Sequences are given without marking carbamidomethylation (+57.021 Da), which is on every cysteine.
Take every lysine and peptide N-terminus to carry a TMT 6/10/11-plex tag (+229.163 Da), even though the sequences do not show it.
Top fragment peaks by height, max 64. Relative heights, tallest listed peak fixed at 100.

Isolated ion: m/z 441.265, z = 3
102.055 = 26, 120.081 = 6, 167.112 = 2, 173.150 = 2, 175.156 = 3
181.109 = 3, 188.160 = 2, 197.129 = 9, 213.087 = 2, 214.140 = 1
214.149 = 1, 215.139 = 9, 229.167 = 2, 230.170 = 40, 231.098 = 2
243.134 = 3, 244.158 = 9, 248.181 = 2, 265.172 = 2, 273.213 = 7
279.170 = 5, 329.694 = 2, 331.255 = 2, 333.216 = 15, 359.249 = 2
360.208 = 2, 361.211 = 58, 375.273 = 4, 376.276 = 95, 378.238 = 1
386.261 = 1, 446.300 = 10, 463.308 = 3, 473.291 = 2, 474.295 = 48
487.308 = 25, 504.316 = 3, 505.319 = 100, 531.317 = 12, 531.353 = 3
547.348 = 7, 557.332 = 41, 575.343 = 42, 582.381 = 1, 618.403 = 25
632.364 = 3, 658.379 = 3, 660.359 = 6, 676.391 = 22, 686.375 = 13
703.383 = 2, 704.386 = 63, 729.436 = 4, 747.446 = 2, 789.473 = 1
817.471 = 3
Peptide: MLTELEK, 99%
Mods: only the fixed ones
Calculated monoisotopic mass: 1320.7729 Da
Explained intensity: 89%
Cleavages seen: 6 of 6
From protein: Protein S100-A8 (S100A8, P05109)
Species: Homo sapiens
Annotation:
102.055 = 26 (immonium E), 120.081 = 6 (unassigned), 167.112 = 2 (unassigned), 173.150 = 2 (unassigned), 175.156 = 3 (unassigned)
181.109 = 3 (unassigned), 188.160 = 2 (unassigned), 197.129 = 9 (int LT-H2O), 213.087 = 2 (int TE-H2O), 214.140 = 1 (unassigned)
214.149 = 1 (unassigned), 215.139 = 9 (int LT), 229.167 = 2 (unassigned), 230.170 = 40 (tag ion), 231.098 = 2 (int TE)
243.134 = 3 (int EL), 244.158 = 9 (y(2)-H2O 2+), 248.181 = 2 (unassigned), 265.172 = 2 (unassigned), 273.213 = 7 (unassigned)
279.170 = 5 (unassigned), 329.694 = 2 (unassigned), 331.255 = 2 (unassigned), 333.216 = 15 (a(1)), 359.249 = 2 (y(1)-NH3)
360.208 = 2 (unassigned), 361.211 = 58 (b(1)), 375.273 = 4 (unassigned), 376.276 = 95 (y(1)), 378.238 = 1 (unassigned)
386.261 = 1 (unassigned), 446.300 = 10 (a(2)), 463.308 = 3 (unassigned), 473.291 = 2 (unassigned), 474.295 = 48 (b(2))
487.308 = 25 (y(2)-H2O), 504.316 = 3 (unassigned), 505.319 = 100 (y(2)), 531.317 = 12 (unassigned), 531.353 = 3 (unassigned)
547.348 = 7 (a(3)), 557.332 = 41 (b(3)-H2O), 575.343 = 42 (b(3)), 582.381 = 1 (unassigned), 618.403 = 25 (y(3))
632.364 = 3 (unassigned), 658.379 = 3 (unassigned), 660.359 = 6 (unassigned), 676.391 = 22 (a(4)), 686.375 = 13 (b(4)-H2O)
703.383 = 2 (unassigned), 704.386 = 63 (b(4)), 729.436 = 4 (y(4)-H2O), 747.446 = 2 (y(4)), 789.473 = 1 (a(5))
817.471 = 3 (b(5))

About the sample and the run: The analysed material came from Homo sapiens. The sample: material: esophageal biopsy; multiplexed: Barrett's esophagus, paired adjacent normal and non-Barrett's control biopsies. Proteolysis: trypsin. Tandem mass spectra were obtained on Q Exactive HF-X. Peaks come from MaxQuant's processed lists, in which most multiply charged fragments are given as 1+.